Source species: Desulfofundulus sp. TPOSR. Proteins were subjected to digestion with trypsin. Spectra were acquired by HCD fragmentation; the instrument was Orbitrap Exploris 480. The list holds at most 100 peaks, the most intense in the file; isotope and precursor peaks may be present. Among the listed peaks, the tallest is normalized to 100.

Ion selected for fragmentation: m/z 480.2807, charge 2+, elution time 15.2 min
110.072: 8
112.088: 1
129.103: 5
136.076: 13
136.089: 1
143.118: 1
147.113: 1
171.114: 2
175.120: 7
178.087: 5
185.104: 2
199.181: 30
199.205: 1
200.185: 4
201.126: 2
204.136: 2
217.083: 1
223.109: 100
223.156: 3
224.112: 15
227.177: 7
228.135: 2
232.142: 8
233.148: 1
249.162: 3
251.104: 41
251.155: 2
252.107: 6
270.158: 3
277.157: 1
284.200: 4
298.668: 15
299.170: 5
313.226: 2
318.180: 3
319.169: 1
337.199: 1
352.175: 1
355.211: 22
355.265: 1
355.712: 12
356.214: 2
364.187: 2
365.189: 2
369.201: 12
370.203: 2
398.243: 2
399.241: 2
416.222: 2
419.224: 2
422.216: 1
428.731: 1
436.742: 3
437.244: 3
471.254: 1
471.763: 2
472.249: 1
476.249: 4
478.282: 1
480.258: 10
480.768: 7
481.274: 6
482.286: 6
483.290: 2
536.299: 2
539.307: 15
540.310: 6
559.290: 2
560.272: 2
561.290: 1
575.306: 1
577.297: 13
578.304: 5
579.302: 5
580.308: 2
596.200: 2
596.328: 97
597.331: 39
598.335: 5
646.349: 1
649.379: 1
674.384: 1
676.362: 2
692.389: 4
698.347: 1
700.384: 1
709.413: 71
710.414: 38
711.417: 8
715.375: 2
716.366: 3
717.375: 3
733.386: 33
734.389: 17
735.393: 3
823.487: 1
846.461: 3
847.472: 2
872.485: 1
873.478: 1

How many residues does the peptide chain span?
A total of 10 residues.

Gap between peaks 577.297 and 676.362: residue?
The interval measures 99.065 and matches valine (V), residue mass 99.068.

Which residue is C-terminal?
It is lysine (K).

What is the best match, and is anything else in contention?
{"LIGVTGTNGK": "99%"}

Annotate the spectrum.
y1-18 129.103 | y1 147.113 | a2 199.181 | a2 isotope 200.185 | y2 204.136 | b2 227.177 | b3 284.200 | y3 318.180 | y4 419.224 | precursor-17^2 471.763 | y5 476.249 | y6-18 559.290 | y6-17 560.272 | y6 577.297 | y6 isotope 578.304 | y7 676.362 | y8-18 715.375 | y8-17 716.366 | y8-17 isotope 717.375 | y8 733.386 | y8 isotope 734.389 | y8 2nd isotope 735.393 | y9 846.461 | y9 isotope 847.472

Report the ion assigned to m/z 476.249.
Identity of m/z 476.249: y5 - the last 5 residues (GTNGK), charge 1+.

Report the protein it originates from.
UDP-N-acetylmuramoyl-L-alanyl-D-glutamate--2,6-diaminopimelate ligase (murE, A0A1M6CC27, Desulfofundulus thermosubterraneus), residues 104 to 113.